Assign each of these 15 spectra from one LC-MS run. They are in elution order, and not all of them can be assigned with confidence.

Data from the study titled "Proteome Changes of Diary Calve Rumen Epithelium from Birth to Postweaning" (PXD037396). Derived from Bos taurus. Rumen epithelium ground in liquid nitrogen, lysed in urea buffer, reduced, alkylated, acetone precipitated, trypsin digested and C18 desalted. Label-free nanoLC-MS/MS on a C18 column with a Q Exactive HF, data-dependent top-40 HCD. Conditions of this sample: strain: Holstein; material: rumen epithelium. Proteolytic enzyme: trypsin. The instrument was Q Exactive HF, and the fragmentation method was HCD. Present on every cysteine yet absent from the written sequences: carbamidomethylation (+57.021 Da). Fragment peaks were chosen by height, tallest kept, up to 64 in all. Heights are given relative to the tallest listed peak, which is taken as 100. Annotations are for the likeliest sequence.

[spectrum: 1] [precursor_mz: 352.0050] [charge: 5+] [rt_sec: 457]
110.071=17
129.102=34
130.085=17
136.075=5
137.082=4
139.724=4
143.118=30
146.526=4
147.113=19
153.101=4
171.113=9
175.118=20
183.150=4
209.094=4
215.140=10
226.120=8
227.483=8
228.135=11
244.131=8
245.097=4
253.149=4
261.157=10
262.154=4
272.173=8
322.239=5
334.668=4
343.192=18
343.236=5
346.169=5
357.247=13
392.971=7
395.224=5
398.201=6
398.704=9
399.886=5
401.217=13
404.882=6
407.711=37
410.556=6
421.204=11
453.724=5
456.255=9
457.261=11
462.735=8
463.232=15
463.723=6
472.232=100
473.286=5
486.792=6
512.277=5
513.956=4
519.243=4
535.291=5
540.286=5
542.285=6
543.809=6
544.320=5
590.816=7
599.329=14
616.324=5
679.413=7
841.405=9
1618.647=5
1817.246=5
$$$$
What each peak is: no ion series assigned
Match: no confident match

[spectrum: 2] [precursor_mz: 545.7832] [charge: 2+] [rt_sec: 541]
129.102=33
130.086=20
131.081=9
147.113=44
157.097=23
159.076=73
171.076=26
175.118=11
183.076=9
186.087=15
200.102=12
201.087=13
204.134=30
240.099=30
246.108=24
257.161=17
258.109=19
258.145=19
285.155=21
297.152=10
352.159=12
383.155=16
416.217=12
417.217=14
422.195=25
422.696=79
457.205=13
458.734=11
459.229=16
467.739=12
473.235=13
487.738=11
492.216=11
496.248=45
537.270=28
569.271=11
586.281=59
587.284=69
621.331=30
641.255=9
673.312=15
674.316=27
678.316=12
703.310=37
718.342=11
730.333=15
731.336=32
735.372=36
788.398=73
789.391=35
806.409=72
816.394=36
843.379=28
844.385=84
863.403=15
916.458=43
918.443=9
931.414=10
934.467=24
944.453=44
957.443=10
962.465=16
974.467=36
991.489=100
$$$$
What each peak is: 129.102 is y1-H2O, 130.086 is y1-NH3, 147.113 is y1, 257.161 is y2-H2O, 258.145 is y2-NH3, 352.159 is b6 2+, 458.734 is y8-H2O 2+, 459.229 is y8-NH3 2+, 467.739 is y8 2+, 537.270 is parent-NH3 2+, 703.310 is b6, 718.342 is y6-NH3, 735.372 is y6, 788.398 is y7-H2O, 789.391 is y7-NH3, 806.409 is y7, 816.394 is b7, 916.458 is y8-H2O, 934.467 is y8, 944.453 is b8
Match: RQAMSELQK
Est. probability: 0.80
Other contenders: anything else (prob. 0.20)

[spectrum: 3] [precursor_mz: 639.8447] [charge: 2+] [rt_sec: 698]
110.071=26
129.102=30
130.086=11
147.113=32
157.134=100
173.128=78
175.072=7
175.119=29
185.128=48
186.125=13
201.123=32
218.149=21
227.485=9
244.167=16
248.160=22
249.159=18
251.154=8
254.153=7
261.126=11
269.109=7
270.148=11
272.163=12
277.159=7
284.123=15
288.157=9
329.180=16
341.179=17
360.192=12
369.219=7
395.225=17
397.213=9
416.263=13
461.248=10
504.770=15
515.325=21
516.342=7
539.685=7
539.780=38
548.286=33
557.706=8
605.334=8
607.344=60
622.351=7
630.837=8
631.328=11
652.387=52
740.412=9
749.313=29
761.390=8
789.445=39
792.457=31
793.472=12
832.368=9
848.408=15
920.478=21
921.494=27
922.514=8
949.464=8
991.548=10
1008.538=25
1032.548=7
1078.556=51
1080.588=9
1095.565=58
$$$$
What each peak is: 110.071 is imm. H, 173.128 is a2, 175.119 is y1, 201.123 is b2, 270.148 is b3-H2O, 288.157 is b3, 341.179 is b4-H2O, 395.225 is y6 2+, 416.263 is y3, 515.325 is y4, 539.780 is y9 2+, 630.837 is parent-H2O 2+, 631.328 is parent-NH3 2+, 652.387 is y5, 789.445 is y6, 920.478 is y7, 1078.556 is y9
Match: TVSAMHHVLQR
Est. probability: 0.90
Monoisotopic mass: 1277.6663 Da
Mass error: +6.7 ppm
Backbone bonds with an ion: 8 of 10
Taxon: Bos taurus
Order not fixed by the main ion series: T1-V2, L9-Q10

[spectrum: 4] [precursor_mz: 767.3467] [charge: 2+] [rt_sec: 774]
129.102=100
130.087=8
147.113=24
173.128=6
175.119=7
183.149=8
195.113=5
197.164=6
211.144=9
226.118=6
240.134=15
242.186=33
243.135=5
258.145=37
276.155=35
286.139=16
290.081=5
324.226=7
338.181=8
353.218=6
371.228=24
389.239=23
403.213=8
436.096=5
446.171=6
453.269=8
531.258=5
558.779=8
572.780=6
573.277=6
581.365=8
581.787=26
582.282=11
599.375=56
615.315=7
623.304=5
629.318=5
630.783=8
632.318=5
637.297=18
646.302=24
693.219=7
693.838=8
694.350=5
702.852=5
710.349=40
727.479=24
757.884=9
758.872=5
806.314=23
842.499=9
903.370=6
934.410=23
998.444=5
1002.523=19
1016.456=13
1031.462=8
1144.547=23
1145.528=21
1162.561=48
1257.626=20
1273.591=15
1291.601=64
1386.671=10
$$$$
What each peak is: no ion series assigned
Match: unidentified

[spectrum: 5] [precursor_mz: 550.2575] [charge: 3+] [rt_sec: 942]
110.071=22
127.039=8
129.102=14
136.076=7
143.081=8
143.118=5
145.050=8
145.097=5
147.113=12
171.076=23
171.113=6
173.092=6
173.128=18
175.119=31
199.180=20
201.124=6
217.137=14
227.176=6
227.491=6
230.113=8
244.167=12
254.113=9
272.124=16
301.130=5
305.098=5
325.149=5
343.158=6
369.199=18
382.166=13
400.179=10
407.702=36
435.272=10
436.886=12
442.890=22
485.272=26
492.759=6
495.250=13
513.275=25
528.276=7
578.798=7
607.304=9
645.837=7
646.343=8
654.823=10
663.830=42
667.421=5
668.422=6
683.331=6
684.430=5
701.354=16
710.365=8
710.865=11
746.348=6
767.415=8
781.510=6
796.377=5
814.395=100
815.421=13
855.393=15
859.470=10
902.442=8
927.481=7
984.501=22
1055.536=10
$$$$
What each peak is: no ion series assigned
Match: no peptide assigned

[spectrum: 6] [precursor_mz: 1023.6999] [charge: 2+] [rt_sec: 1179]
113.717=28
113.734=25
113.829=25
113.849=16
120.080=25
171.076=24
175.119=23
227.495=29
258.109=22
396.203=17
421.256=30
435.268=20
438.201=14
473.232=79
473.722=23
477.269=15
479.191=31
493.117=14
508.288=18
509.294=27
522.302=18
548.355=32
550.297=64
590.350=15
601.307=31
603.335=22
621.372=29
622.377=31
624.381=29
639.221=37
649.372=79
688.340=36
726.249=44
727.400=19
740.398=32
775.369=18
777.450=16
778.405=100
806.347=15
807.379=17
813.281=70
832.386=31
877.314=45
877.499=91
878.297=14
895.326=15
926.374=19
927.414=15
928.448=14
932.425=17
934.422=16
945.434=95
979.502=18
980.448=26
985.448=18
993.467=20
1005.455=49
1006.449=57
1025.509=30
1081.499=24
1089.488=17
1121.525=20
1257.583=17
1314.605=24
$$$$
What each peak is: no ion series assigned
Match: unidentified

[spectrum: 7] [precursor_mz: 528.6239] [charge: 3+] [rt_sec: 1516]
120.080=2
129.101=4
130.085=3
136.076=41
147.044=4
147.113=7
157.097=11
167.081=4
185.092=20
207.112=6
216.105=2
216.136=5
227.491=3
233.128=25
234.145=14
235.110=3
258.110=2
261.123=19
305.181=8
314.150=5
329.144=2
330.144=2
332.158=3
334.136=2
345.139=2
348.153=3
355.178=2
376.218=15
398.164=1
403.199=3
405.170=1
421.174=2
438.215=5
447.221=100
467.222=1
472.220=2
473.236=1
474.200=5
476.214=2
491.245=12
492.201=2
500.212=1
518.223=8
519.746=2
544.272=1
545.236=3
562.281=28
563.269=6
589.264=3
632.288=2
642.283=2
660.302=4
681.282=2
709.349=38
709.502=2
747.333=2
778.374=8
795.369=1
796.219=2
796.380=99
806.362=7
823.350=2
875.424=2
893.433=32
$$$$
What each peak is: no ion series assigned
Match: unknown
Part of the spectrum fits: YPSFADAASK, 2+, precursor 528.75. Ions: 147.113 is y1, 234.145 is y2, 261.123 is b2, 305.181 is y3, 348.153 is b3, 376.218 is y4, 491.245 is y5, 562.281 is y6, 709.349 is y7, 796.380 is y8, 893.433 is y9

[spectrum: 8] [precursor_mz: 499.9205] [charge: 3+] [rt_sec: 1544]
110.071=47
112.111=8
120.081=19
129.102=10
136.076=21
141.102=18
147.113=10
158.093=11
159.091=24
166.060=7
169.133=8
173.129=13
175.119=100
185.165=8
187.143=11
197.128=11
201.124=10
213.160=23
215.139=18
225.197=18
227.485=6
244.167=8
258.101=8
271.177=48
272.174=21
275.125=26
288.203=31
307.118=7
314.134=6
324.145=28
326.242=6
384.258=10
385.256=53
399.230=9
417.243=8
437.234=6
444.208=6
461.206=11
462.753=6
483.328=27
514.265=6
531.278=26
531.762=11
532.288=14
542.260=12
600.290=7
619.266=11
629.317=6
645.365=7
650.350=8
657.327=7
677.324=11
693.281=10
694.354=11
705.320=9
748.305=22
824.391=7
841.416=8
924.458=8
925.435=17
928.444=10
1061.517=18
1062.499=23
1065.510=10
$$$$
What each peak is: no ion series assigned
Match: not identified

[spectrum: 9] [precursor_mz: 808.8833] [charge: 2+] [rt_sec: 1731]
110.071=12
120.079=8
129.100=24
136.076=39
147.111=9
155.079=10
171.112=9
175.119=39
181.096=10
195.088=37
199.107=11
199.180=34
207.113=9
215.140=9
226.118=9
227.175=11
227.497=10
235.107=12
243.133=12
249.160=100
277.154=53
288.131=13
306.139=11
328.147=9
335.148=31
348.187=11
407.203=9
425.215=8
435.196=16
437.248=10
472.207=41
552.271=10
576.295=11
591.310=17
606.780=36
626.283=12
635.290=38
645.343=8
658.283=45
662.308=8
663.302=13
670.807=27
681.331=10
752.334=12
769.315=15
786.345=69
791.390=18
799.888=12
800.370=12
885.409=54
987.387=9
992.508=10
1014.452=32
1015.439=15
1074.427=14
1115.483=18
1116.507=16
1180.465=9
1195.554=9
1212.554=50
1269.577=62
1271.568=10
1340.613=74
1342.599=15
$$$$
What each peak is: no ion series assigned
Match: unknown

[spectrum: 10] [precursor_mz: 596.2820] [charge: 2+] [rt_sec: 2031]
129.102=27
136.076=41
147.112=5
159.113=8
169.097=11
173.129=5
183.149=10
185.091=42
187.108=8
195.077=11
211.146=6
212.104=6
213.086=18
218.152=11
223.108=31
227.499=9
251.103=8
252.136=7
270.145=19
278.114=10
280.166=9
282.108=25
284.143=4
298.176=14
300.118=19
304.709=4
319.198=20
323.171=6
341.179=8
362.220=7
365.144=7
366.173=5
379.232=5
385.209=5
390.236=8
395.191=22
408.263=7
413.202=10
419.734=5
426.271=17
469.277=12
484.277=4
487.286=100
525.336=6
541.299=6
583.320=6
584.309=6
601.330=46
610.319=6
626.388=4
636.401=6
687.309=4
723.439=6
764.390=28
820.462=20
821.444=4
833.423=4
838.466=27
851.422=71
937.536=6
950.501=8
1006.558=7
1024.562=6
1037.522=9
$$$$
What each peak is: no ion series assigned
Match: no confident match
Part of the spectrum fits: DPSLKPLSVSYNPATAK, 3+, precursor 596.66. Ions: 147.112 is y1, 213.086 is b2, 218.152 is y2, 300.118 is b3, 319.198 is y3, 390.236 is y4, 413.202 is b4, 487.286 is y5, 541.299 is b5, 601.330 is y6, 764.390 is y7, 838.466 is b8, 851.422 is y8, 937.536 is b9, 950.501 is y9, 1024.562 is b10, 1037.522 is y10

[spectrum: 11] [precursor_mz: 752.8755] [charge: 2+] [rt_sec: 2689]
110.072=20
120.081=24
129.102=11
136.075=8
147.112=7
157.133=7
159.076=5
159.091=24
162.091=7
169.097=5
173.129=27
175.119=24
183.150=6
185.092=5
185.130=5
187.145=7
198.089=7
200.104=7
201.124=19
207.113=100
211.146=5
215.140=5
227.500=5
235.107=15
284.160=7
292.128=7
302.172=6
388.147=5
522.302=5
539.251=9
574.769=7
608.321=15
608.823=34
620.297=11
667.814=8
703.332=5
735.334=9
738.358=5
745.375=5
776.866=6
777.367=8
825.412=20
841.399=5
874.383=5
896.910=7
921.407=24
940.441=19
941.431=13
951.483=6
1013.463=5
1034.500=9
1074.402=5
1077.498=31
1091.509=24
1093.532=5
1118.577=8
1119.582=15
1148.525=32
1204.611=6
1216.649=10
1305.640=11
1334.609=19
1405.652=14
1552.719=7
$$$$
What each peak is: no ion series assigned
Match: unidentified
Part of the spectrum fits: SFGSAQEFAWAHDSSEYAIR, 3+, precursor 753.67. Ions: 175.119 is y1, 235.107 is b2, 292.128 is b3, 522.302 is y4, 825.412 is y7, 940.441 is y8, 1077.498 is y9, 1334.609 is y11, 1405.652 is y12, 1552.719 is y13

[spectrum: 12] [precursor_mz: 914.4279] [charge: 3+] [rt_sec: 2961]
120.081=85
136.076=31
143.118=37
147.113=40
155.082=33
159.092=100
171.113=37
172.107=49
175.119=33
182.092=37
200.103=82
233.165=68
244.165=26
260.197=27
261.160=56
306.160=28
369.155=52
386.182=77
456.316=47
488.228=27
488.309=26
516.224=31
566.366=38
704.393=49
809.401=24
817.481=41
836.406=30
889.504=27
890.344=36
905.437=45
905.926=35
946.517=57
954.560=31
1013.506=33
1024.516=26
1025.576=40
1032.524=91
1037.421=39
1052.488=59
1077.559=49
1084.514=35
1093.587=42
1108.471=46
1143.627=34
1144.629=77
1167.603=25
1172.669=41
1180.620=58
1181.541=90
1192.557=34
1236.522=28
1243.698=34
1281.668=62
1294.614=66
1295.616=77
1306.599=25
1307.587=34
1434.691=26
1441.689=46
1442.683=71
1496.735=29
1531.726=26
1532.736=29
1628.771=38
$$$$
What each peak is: 120.081 is imm. F, 175.119 is y1, 488.309 is y4, 704.393 is y6, 817.481 is y7, 946.517 is y8, 1037.421 is b8, 1077.559 is y9, 1108.471 is b9, 1236.522 is b10, 1307.587 is b11, 1434.691 is y12
Match: SRELDECFAQANDQMEITDSLIR
Est. probability: 0.90
Monoisotopic mass: 2740.2432 Da
Mass error: +6.8 ppm
Backbone bonds with an ion: 10 of 22
Taxon: Bos taurus
Order not fixed by the main ion series: S1-F8, N12-Q14, T18-D19, S20-I22
Probable second peptide in the scan: VISASQAFAAQEGLPVLK, 2+, precursor 915.02. Ions: 147.113 is y1, 260.197 is y2, 456.316 is y4, 954.560 is y9, 1172.669 is y11, 1243.698 is y12

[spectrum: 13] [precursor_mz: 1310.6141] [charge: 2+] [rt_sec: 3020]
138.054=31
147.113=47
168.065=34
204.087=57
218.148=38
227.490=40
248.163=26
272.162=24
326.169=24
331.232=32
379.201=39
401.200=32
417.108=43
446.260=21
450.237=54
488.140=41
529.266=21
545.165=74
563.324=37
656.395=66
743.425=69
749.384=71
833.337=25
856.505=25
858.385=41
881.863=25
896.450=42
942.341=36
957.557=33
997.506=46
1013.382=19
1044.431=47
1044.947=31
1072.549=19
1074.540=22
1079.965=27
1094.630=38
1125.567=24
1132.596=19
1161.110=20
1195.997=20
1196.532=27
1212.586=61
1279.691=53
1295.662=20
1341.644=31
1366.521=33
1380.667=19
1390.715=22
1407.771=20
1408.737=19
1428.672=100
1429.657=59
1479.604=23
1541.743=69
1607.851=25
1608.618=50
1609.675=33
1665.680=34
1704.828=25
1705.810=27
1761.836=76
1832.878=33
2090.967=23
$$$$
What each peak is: no ion series assigned
Match: not identified

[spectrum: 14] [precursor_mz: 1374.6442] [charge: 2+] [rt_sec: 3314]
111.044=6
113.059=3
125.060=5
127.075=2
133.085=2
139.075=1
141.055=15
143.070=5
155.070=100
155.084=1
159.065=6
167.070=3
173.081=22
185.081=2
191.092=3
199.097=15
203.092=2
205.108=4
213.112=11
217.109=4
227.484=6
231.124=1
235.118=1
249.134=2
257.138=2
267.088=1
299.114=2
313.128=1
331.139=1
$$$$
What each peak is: no ion series assigned
Match: unassigned

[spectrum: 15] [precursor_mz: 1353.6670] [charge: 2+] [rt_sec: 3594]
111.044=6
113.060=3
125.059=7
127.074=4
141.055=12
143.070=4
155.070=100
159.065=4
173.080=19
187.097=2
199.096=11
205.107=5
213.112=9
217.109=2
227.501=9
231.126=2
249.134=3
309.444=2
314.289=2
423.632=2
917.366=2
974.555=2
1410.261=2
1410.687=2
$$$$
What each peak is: no ion series assigned
Match: not identified